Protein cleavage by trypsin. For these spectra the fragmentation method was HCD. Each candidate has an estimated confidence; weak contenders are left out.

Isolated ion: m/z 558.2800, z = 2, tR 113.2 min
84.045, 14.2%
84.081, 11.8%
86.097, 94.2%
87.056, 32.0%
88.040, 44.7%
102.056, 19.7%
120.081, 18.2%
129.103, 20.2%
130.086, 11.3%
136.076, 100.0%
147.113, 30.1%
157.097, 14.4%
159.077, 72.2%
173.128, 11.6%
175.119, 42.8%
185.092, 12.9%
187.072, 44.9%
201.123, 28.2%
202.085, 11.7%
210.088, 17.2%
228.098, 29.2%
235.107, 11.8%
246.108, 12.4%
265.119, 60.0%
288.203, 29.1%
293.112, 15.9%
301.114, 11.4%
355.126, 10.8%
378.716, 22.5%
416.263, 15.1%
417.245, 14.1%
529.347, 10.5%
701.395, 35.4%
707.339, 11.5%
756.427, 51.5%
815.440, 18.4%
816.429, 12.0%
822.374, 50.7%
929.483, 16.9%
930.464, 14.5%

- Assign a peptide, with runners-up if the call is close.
  1) DANNGN[Deamidated]LQLR (85%)
2) other (15%)

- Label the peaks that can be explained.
  175.119  y1
288.203  y2
416.263  y3
529.347  y4
701.395  y6
815.440  y7
929.483  y8
187.072  b2
301.114  b3
88.040  a1
159.077  a2
84.045  immonium Q-17
86.097  immonium L/I
87.056  immonium N

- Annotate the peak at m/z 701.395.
  The annotation at m/z 701.395 is y6, which stands for the last 6 residues (GNLQLR), charge 1+.

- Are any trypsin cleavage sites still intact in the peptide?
  No site was missed.

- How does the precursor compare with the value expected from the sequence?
  Calc. m/z 558.2756, error +7.8 ppm.